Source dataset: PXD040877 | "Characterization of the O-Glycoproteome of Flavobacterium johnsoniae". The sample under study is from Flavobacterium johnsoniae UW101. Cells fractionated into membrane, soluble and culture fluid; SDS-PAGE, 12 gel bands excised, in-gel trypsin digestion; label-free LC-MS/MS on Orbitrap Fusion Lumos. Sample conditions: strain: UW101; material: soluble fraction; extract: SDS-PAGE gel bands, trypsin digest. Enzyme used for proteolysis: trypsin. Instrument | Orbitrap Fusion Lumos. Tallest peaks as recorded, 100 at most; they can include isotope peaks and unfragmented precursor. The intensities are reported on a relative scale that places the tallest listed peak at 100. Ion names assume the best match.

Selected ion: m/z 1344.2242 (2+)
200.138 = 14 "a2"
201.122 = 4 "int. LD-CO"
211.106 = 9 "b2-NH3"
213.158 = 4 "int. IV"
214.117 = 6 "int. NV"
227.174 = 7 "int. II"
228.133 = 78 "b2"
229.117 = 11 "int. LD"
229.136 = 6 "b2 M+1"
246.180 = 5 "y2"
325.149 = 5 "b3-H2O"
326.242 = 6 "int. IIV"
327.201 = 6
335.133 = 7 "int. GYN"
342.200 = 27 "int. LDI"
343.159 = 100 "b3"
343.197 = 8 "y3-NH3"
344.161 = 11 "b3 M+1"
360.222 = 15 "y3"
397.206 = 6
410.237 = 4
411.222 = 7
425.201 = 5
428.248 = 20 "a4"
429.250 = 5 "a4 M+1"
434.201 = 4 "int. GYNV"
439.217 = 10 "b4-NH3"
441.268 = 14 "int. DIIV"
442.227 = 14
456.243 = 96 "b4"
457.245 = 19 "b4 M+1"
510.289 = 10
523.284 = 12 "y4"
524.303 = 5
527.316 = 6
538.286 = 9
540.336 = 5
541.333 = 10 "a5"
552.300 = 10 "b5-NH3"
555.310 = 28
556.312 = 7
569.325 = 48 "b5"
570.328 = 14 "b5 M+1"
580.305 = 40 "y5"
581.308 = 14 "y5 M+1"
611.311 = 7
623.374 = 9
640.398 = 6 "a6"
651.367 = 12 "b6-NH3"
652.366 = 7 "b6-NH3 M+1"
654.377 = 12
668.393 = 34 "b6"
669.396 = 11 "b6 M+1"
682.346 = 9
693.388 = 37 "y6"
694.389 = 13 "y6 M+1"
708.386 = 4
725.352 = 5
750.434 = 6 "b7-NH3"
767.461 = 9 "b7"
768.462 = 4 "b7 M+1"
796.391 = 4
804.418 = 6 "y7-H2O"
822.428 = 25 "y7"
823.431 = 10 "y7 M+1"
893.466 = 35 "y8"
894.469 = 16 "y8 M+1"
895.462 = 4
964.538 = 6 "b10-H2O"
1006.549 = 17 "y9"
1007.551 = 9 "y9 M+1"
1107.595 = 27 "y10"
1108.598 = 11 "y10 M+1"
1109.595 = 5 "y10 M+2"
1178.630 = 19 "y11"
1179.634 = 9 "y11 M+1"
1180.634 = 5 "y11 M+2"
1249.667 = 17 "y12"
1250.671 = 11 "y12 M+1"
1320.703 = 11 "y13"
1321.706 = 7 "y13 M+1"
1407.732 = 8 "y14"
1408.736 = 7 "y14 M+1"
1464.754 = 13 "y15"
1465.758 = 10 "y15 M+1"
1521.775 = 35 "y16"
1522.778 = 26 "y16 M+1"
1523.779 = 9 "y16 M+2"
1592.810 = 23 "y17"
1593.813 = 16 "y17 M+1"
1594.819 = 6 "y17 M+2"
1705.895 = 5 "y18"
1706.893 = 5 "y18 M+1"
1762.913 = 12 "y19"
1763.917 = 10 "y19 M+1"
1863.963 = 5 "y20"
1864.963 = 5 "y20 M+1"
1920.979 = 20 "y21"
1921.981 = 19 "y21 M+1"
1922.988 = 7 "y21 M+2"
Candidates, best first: {"NLDIIVVGTGLAGGSAAATLAELGYNVK": "99%"}
Modified residues: none
Calculated monoisotopic mass: 2686.4541 Da
Share of listed intensity explained: 88%
Bonds covered: 25 of 27
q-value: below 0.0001
Source protein: succinate dehydrogenase (Fjoh_0676, A5FM52)
Location: 33-60
Organism: Flavobacterium johnsoniae